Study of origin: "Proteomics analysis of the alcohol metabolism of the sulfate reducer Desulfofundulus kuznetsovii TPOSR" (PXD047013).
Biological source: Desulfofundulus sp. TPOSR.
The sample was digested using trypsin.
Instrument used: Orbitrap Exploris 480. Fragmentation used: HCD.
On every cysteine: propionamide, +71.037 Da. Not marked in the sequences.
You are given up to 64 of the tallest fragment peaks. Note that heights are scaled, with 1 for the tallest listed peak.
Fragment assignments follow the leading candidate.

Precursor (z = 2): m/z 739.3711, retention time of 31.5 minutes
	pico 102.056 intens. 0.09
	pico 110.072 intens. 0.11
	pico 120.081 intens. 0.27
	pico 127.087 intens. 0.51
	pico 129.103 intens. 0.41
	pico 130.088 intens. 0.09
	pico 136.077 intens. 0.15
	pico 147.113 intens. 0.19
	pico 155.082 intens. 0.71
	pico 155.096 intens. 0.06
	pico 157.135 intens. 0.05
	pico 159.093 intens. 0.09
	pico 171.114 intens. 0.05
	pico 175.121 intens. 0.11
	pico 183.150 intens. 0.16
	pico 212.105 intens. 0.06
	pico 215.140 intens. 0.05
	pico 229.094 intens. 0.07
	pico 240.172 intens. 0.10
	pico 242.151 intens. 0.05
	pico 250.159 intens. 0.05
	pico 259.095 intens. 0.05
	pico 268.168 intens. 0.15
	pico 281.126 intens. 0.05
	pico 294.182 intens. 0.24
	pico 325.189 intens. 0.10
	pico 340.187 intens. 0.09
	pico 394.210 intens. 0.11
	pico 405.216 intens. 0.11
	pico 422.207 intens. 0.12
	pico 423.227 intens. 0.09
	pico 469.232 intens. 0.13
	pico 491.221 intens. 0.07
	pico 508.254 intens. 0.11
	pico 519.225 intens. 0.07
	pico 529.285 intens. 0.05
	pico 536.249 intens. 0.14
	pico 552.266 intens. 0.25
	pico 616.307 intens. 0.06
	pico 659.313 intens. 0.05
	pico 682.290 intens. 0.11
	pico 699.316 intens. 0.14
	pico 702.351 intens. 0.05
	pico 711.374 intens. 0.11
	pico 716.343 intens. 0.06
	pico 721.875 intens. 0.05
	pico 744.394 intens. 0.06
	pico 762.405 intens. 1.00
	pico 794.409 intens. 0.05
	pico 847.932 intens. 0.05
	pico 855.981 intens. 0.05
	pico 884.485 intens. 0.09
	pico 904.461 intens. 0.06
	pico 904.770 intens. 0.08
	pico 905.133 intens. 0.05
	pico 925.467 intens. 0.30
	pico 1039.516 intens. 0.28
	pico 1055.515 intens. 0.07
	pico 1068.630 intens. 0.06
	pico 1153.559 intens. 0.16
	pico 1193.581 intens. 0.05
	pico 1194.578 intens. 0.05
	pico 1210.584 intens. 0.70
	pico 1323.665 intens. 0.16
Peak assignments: 102.056 = immonium E, 120.081 = immonium F, 127.087 = a2, 129.103 = y1-H2O, 130.088 = y1-NH3, 136.077 = immonium Y, 147.113 = y1, 155.082 = b2, 171.114 = internal LG, 229.094 = internal NN, 240.172 = a3, 250.159 = b3-H2O, 259.095 = internal EE, 268.168 = b3, 294.182 = y2, 325.189 = b4, 340.187 = internal PIE, 405.216 = y3-H2O, 422.207 = b5-NH3, 423.227 = y3, 469.232 = internal PIEE, 536.249 = b6-NH3, 552.266 = y4, 699.316 = b7-NH3, 702.351 = y12-NH3++, 716.343 = b7, 744.394 = y6-H2O, 762.405 = y6, 925.467 = y7, 1039.516 = y8, 1055.515 = b10, 1153.559 = y9, 1210.584 = y10, 1323.665 = y11
Rank 1: GPLGNNYPIEEFK
Assignment confidence: 0.99
Formula: C68H100N16O21; Mass error: +1.9 ppm; Neutral mass: 1476.728 Da